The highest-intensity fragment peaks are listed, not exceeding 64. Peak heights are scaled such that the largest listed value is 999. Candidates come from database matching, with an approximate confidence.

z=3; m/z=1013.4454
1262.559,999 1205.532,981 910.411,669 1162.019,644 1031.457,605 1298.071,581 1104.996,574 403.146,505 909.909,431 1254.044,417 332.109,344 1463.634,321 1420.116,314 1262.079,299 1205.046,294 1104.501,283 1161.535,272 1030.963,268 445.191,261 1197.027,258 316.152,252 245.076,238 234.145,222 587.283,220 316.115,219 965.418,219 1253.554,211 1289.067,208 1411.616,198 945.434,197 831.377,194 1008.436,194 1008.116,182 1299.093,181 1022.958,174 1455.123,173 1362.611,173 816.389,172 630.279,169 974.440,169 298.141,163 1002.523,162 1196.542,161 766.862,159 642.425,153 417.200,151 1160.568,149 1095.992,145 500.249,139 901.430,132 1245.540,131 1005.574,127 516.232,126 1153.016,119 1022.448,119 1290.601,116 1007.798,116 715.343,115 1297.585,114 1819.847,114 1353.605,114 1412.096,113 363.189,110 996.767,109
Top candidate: ISDEANSNFNQGTENEQSKETQSHESK
Match probability: 99%
Mods: none
Calculated monoisotopic mass: 3037.3133 Da
Error: +0.3 ppm
Bonds covered: 16 of 26
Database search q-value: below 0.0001
From protein: Protein ITPRID2 (ITPRID2, P28290)
Location: 379-405
Precursor neutral mass: 3037.314 Da
Order not shown by the fragments: I1-D3, N10-Q11, G12-Q17, S18-K19, S26-K27
Fragment assignments: 910.411 -> y16^2 isotope, 1031.457 -> y18^2 isotope, 1104.996 -> y19^2 isotope, 403.146 -> int SDEA, 909.909 -> y16^2, 332.109 -> int SDE, 1262.079 -> y22^2, 1205.046 -> y21^2, 1104.501 -> y19^2, 1161.535 -> y20^2, 1030.963 -> y18^2, 445.191 -> b4, 316.152 -> b3, 234.145 -> y2, 587.283 -> y5, 316.115 -> int DEA, 965.418 -> y17-NH3^2, 1253.554 -> y22-NH3^2, 1289.067 -> y23-NH3^2, 945.434 -> y8, 1022.958 -> y18-NH3^2 isotope, 816.389 -> y7, 630.279 -> b6, 298.141 -> b3-H2O, 1196.542 -> y21-NH3^2, 417.200 -> a4, 1160.568 -> y10, 1095.992 -> y19-NH3^2, 500.249 -> y4, 516.232 -> b5, 1153.016 -> y20-NH3^2, 1022.448 -> y18-NH3^2, 715.343 -> y6, 1297.585 -> y23^2, 1353.605 -> y24-NH3^2, 363.189 -> y3

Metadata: Organisms in this study: Homo sapiens and Mus musculus. The peptides result from digestion with trypsin. The experiment used Q Exactive as its mass spectrometer.